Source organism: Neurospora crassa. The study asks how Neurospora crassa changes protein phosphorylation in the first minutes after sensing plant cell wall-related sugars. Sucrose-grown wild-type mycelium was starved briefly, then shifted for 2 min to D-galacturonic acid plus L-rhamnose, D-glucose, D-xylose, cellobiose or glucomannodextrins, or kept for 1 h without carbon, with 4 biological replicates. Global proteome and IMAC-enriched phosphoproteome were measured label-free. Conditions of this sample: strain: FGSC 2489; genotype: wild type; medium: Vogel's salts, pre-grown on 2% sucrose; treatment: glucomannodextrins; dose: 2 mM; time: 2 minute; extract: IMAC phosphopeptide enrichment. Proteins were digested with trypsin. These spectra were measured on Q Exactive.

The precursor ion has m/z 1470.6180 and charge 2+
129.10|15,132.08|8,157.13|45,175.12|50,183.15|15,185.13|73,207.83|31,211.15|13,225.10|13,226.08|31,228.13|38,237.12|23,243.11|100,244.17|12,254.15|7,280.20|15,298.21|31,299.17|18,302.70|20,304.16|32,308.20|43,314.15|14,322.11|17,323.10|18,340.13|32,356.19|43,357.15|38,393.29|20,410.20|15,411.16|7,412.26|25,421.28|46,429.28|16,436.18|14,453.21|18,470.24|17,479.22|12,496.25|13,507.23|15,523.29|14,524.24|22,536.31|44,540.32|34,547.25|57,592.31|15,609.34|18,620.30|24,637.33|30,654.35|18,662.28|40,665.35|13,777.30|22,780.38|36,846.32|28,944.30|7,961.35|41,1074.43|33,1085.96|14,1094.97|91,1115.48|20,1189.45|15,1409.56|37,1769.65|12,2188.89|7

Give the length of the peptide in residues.
A total of 25 residues.

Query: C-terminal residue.
R (arginine).

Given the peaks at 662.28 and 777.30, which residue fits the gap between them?
The separation is 115.02, consistent with aspartate (D) at residue mass 115.03.

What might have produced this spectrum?
AIINQNPPLIDEDGYDIDS(+79.97)DDNEER
How sure: secure, 99%

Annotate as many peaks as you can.
157.13 is a2, 175.12 is y1, 183.15 is int PL-CO, 185.13 is b2, 211.15 is int PL, 228.13 is int IN, 243.11 is int NQ, 280.20 is b3-H2O, 298.21 is b3, 304.16 is y2, 308.20 is int PPL, 356.19 is int INQ, 357.15 is int NQN, 412.26 is b4, 421.28 is int PPLI, 470.24 is int INQN, 523.29 is b5-NH3, 536.31 is int PPLID, 540.32 is b5, 547.25 is y4, 637.33 is b6-NH3, 654.35 is b6, 662.28 is y5, 665.35 is int PPLIDE, 777.30 is y6, 846.32 is y7-H3PO4, 944.30 is y7, 961.35 is y8-H3PO4, 1074.43 is y9-H3PO4, 1094.97 is y19-H3PO4²⁺, 1189.45 is y10-H3PO4, 1409.56 is y12-H3PO4

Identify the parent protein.
Transcriptional regulatory protein RXT2 N-terminal domain-containing protein (NCU05979, Q7S217), residues 76 to 100.

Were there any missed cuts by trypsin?
Missed sites: 0.